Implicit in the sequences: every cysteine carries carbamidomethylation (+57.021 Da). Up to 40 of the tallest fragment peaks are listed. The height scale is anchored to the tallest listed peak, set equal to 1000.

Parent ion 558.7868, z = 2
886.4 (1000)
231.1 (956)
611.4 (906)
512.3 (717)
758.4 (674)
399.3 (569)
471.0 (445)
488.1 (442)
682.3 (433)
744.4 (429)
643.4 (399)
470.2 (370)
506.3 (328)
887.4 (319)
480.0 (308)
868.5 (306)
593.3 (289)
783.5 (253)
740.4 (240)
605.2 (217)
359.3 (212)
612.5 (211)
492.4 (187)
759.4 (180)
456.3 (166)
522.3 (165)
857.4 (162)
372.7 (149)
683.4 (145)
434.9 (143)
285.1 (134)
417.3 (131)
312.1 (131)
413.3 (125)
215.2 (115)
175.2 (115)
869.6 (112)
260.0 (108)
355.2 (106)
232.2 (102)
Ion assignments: y2+ +PD = 231.1, y3+ +K = 359.3, y4+ +F = 506.3, y5+ +H = 643.4, y6+ +T = 744.4, y6++ = 372.7, y7+ +L = 857.4, y8++ +T = 480.0, b3+ +TGT = 260.0, b6+ +LTH = 611.4, b7+ +F = 758.4, b8+ +K = 886.4, b9++ +P = 492.4, b4-H2O+ = 355.2, b5-H2O+ = 456.3, b6-H2O+ = 593.3, b7-H2O+ = 740.4, b6+ 13C = 612.5, b7+ 13C = 759.4, b8+ 13C = 887.4
Possible identities:
1) TGTLTHFKPD	0.99
Modifications: none | Matched intensity: 59% | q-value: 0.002 | Protein match: DNA topoisomerase 4 subunit B (parE, Q59192) | Protein positions: 166-175 | Residues whose order the peaks leave open: T1-G2

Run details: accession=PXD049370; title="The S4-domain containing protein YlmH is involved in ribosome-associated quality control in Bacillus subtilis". The sample was obtained from Bacillus subtilis subsp. subtilis str. 168. Digestion of the proteins employed trypsin. Run on Q Exactive Plus. The fragment scans are low resolution (about ±0.5 m/z).